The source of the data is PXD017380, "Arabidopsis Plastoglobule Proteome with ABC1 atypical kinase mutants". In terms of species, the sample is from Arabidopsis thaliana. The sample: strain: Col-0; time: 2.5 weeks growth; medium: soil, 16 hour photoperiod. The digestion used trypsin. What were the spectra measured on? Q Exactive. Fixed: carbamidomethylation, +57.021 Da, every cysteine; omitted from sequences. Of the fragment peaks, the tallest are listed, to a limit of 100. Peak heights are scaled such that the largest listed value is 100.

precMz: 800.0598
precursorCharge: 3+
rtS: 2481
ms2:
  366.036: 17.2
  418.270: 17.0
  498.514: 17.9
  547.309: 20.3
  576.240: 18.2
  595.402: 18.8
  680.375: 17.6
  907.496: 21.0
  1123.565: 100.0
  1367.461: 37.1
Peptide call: AQLEMIM(ox)SANGLSENVFEIASK
Probability correct: 30%
Lower-ranked matches: AQLEM(ox)IMSANGLSENVFEIASK (confidence 30%)
Too few site-determining ions to place the modification firmly.
Labelled peaks under the best match:
  1123.565 y10
  907.496 y8
  547.309 y5
  418.270 y4